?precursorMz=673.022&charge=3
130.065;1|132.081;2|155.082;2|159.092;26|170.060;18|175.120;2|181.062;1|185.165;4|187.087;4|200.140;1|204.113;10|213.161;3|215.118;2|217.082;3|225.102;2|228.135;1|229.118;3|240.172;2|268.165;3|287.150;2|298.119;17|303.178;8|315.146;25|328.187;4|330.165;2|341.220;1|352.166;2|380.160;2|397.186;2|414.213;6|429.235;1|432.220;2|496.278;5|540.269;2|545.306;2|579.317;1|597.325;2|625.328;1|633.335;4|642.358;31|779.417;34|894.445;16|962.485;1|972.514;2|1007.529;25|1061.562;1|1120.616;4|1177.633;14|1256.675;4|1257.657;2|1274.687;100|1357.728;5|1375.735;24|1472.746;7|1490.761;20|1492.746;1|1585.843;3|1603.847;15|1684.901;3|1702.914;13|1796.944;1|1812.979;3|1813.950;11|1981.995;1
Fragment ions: y(1)+ = 175.12, y(2)+ = 303.18, y(3)+ = 432.22, y(4)+ = 545.31, y(5)+ = 642.36, y(6)+ = 779.42, y(7)+ = 894.45, y(8)+ = 1007.53, y(9)+ = 1120.62, y(10)+ = 1177.63, y(11)+ = 1274.69, y(12)+ = 1375.74, y(13)+ = 1490.76, y(14)+ = 1603.85, y(15)+ = 1702.91, b(2)+ = 315.15, b(3)+ = 414.21, b(13)+ = 1472.75, b(14)+ = 1585.84, y(5)-NH3+ = 625.33, y(11)-H2O+ = 1256.68, y(11)-NH3+ = 1257.66, y(12)-H2O+ = 1357.73, y(15)-H2O+ = 1684.90, y(16)-H2O+ = 1812.98, y(16)-NH3+ = 1813.95, b(2)-NH3+ = 298.12, b(3)-NH3+ = 397.19, a(2)+ = 287.15, int PG = 155.08, int VI-CO = 185.17, int QV-CO = 200.14, int VI = 213.16, int DT = 217.08, int QV = 228.14, int ID = 229.12, int PGI = 268.17, int VID = 328.19, int IDT = 330.17, int QVI = 341.22, int VIDT = 429.24, int PGILD = 496.28, int PGILDH = 633.34, Imm-W = 159.09
Candidate: WQVIDTPGILDHPLEQR, 0.99
Molecular formula: C91H141N25O27
Calculated monoisotopic mass: 2016.0429 Da
Matched intensity: 89%
Bonds covered: 15 of 16
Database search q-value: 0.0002
Precursor neutral mass: 2016.044 Da

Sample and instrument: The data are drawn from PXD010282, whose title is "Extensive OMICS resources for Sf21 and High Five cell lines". Organisms in this study: Spodoptera frugiperda and Trichoplusia ni. The sample was digested using trypsin. These are deconvoluted peaks, so an ion of higher charge, the precursor included, can appear at its 1+ m/z.